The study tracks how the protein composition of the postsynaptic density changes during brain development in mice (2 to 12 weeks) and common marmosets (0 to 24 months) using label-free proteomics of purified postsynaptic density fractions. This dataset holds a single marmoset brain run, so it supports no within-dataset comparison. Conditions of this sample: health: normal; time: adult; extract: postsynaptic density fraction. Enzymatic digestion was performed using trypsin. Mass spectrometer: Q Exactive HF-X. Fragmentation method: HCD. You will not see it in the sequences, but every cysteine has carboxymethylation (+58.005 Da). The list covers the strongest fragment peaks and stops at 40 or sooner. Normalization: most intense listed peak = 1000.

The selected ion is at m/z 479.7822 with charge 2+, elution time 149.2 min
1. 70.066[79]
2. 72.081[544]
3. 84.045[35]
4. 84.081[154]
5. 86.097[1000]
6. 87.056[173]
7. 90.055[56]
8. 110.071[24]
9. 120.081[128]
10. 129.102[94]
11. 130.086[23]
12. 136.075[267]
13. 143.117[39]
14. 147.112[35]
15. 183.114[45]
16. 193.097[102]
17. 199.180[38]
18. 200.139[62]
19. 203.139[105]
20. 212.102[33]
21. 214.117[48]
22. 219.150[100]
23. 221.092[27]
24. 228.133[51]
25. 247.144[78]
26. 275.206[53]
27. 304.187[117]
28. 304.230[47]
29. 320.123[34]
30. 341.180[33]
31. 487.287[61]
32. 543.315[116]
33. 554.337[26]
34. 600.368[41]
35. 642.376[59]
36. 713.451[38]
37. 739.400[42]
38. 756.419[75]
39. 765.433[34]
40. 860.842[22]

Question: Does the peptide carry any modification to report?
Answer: No modifications to list.

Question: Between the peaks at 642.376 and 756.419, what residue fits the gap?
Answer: Gap of 114.043 observed, consistent with residue mass 114.043 for asparagine (N).

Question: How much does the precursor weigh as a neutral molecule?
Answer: 957.550 Da, the result of (m/z minus 1.00728) times 2.

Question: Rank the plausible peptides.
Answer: KLETAVNLA (prob. 0.98)

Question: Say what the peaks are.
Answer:
ion	m/z
y(1)	90.055
y(2)	203.139
y(5)	487.287
b(5)	543.315
b(6)	642.376
b(7)	756.419
b(7)-NH3	739.400
internal-NL-CO	200.139
internal-VN	214.117
internal-NL	228.133
Imm-V	72.081
Imm-E-H2O	84.045
Imm-K-NH3	84.081
Imm-L/I	86.097
Imm-N	87.056

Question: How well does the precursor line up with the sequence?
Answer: The calculated m/z comes out at 479.7820, for an error of +0.4 ppm.

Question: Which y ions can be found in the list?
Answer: y1, y2 and y5.